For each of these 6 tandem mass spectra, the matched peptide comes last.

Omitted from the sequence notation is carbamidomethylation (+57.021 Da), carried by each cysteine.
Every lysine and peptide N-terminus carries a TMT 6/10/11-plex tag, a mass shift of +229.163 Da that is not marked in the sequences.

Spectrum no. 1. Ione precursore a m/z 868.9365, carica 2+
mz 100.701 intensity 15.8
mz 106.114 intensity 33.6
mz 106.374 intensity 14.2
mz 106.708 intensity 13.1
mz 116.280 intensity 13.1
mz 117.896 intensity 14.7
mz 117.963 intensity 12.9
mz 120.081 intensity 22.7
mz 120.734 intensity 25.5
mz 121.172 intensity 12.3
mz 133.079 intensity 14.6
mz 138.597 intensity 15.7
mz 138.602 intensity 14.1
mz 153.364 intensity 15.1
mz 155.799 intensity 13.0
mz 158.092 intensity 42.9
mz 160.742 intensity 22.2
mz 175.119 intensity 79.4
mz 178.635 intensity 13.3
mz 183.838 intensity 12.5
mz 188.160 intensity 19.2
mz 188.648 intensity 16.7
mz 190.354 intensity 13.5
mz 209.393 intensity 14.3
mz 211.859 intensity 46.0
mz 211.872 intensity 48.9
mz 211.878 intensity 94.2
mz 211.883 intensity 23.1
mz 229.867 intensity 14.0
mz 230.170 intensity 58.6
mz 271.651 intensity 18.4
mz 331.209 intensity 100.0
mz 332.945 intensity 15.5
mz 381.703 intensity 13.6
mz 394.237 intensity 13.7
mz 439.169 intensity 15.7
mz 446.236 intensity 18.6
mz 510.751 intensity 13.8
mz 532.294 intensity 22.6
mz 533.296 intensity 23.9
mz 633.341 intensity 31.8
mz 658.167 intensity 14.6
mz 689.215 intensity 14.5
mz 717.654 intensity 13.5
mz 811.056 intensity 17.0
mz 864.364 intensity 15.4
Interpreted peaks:
- y1, 175.119
- y3, 331.209
- y4, 446.236
- b3, 532.294
- b4, 633.341
- y1-NH3, 158.092
- imm(F), 120.081
- whole tag, 230.170
Peptide call: SSQTIPAFDDDGVR, 90%
Precursor mass error: +0.3 ppm | Bond coverage: 5 of 13 | Protein's organism: Drosophila melanogaster | Order taken from the database: S1-Q3, I5-D10, G12-V13

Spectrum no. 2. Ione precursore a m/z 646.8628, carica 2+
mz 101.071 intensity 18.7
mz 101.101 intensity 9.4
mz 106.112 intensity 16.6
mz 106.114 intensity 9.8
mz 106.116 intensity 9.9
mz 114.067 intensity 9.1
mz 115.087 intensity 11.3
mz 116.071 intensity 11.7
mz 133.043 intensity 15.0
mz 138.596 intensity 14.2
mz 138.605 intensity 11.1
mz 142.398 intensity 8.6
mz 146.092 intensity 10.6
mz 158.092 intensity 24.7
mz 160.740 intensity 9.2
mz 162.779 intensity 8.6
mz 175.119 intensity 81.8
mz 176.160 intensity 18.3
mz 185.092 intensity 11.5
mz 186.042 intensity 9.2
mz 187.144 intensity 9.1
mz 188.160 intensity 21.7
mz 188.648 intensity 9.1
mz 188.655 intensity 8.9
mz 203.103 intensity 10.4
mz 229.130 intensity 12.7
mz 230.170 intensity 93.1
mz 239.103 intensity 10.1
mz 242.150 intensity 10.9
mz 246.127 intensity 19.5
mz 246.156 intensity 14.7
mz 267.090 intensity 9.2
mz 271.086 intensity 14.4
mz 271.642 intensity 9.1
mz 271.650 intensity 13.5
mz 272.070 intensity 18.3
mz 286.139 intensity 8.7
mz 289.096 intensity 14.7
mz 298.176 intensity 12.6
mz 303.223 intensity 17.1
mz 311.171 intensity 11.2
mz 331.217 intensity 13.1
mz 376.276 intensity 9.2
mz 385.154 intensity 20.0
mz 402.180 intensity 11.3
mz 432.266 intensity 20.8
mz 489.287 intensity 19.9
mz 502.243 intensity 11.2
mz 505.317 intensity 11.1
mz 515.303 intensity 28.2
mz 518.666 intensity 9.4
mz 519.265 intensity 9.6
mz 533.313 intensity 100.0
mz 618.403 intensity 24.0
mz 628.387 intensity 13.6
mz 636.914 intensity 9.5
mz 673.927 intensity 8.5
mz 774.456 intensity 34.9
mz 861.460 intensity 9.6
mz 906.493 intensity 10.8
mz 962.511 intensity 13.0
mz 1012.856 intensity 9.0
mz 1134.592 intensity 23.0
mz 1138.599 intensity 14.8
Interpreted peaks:
- y1, 175.119
- y2, 246.156
- y7, 861.460
- y8, 962.511
- b1, 331.217
- b2, 432.266
- b3, 533.313
- b5, 774.456
- y1-NH3, 158.092
- y2-NH3, 229.130
- y4-NH3, 502.243
- b3-H2O, 515.303
- b4-H2O, 628.387
- a1, 303.223
- a3, 505.317
- internal IQC, 402.180
- imm(Q), 101.071
- imm(C(cam)), 133.043
- whole tag, 230.170
Peptide call: TTTIQCLAR, 99%
Precursor mass error: -0.8 ppm | Bond coverage: 6 of 8 | Protein's organism: Drosophila melanogaster | Order taken from the database: I4-Q5, C6-L7

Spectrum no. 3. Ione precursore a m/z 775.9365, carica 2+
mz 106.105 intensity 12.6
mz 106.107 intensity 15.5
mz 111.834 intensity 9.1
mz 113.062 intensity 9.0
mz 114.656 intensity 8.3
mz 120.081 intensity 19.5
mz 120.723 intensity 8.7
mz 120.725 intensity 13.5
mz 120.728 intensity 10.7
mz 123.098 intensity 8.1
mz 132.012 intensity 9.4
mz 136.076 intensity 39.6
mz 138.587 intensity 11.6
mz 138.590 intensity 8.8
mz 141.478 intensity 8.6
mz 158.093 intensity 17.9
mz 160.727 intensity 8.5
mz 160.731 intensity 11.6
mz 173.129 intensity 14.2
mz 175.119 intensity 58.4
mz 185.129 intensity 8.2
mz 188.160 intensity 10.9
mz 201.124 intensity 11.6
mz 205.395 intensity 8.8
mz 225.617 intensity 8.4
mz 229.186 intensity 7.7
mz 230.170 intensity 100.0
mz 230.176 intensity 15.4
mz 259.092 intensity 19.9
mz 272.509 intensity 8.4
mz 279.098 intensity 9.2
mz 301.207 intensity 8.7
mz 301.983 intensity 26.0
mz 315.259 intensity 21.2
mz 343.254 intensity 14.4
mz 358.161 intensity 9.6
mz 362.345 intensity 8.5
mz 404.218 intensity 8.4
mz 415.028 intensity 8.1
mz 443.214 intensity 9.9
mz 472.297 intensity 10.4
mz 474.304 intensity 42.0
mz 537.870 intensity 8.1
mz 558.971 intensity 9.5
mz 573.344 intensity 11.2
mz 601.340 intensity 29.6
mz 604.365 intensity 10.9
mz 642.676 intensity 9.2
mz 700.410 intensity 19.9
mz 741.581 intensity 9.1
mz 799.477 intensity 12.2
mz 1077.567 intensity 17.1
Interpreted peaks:
- y1, 175.119
- y4, 474.304
- b1, 343.254
- b2, 472.297
- b3, 601.340
- b4, 700.410
- b5, 799.477
- b7, 1077.567
- y1-NH3, 158.093
- a1, 315.259
- a3, 573.344
- internal EEV, 358.161
- imm(Y), 136.076
- whole tag, 230.170
Peptide call: IEEVVYDVSIR, 99%
Precursor mass error: +1.9 ppm | Bond coverage: 7 of 10 | Protein's organism: Drosophila melanogaster | Order taken from the database: Y6-D7, V8-I10

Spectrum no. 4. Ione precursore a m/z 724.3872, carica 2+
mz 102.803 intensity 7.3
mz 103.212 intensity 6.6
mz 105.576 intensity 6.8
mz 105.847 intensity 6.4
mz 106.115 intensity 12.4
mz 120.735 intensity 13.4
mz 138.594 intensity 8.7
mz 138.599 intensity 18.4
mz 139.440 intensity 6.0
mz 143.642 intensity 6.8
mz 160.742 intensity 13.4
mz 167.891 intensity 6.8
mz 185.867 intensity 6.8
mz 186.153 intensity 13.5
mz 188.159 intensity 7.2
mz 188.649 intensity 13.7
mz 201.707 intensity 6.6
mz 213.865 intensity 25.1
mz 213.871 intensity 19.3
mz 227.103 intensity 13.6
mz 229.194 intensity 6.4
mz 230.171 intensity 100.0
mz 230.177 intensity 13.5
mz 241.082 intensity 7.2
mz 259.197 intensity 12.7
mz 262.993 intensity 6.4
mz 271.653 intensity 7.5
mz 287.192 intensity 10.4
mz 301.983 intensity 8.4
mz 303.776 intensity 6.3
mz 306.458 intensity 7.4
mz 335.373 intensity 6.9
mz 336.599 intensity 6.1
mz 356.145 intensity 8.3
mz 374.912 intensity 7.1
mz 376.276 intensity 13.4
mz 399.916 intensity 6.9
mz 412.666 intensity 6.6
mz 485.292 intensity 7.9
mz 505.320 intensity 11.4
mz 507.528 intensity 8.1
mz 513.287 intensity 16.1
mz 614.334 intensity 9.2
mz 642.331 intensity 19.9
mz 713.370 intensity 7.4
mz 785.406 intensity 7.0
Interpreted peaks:
- y1, 376.276
- y2, 505.320
- b1, 287.192
- b3, 513.287
- b4, 642.331
- b5, 713.370
- a1, 259.197
- a3, 485.292
- a4, 614.334
- whole tag, 230.171
Peptide call: GPEEATEEK, 99%
Precursor mass error: -0.6 ppm | Bond coverage: 6 of 8 | Protein's organism: Drosophila melanogaster | Order taken from the database: P2-E3, T6-E7

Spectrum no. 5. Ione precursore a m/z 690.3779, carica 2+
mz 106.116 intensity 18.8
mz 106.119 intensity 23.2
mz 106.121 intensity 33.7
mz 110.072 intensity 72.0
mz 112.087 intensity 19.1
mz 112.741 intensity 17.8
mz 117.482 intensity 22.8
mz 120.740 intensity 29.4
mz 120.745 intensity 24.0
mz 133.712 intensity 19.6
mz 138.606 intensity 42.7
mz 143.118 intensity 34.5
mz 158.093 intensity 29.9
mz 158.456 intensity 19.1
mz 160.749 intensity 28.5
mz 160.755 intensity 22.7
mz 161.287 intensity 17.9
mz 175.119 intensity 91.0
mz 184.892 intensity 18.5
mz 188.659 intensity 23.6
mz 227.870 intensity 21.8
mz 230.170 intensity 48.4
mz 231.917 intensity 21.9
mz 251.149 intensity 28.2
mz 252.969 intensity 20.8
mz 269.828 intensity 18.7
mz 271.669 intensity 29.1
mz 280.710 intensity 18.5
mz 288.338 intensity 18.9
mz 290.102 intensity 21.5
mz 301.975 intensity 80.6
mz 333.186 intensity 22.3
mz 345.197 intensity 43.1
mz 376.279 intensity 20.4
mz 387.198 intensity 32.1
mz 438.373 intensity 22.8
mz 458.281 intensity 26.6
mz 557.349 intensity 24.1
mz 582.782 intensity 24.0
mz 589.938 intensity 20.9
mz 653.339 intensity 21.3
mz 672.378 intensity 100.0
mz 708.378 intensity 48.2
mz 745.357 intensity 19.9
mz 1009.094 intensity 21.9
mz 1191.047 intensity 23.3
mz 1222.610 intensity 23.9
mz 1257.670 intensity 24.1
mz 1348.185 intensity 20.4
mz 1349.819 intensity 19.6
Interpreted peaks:
- y1, 175.119
- y3, 387.198
- y6, 708.378
- b1, 345.197
- b2, 458.281
- b3, 557.349
- b4, 672.378
- y1-NH3, 158.093
- imm(H), 110.072
- imm(R-NH3), 112.087
- whole tag, 230.170
Peptide call: DLVDHIAPDR, 99%
Precursor mass error: +0.3 ppm | Bond coverage: 6 of 9 | Protein's organism: Drosophila melanogaster | Order taken from the database: H5-A7, P8-D9

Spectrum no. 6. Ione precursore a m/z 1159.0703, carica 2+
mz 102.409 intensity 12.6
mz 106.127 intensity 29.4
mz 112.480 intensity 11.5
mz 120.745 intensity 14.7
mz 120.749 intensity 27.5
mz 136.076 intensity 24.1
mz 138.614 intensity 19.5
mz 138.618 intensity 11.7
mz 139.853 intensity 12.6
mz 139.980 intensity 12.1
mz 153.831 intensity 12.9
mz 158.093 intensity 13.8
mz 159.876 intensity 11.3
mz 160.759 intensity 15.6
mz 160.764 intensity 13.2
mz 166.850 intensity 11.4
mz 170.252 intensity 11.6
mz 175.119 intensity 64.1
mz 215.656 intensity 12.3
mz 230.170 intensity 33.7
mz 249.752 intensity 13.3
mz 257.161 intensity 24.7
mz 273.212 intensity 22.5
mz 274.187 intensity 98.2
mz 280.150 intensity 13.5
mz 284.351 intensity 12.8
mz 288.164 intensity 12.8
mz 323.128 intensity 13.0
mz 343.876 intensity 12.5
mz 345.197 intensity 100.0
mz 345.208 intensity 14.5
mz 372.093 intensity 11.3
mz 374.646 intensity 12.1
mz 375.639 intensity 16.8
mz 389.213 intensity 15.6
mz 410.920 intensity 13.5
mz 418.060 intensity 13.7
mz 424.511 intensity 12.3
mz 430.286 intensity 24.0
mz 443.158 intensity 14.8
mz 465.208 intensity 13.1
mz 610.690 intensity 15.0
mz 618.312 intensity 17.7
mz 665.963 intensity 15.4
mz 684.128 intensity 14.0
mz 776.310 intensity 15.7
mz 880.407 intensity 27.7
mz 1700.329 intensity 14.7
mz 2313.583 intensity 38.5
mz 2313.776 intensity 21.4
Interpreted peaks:
- y1, 175.119
- y2, 274.187
- y3, 389.213
- b1, 345.197
- b3, 618.312
- b5, 880.407
- y1-NH3, 158.093
- y2-NH3, 257.161
- a2, 430.286
- imm(Y), 136.076
- whole tag, 230.170
Peptide call: DLCFDQSGTYLAIAGSDVR, 90%
Precursor mass error: +0.1 ppm | Bond coverage: 6 of 18 | Protein's organism: Drosophila melanogaster | Order taken from the database: L2-C3, F4-D5, Q6-S16

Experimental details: Sampled organism(s): Drosophila melanogaster. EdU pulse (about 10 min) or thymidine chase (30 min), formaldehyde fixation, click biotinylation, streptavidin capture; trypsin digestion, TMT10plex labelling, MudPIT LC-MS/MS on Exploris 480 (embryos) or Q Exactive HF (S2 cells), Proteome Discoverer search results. Proteolysis: trypsin. Fragmented using HCD.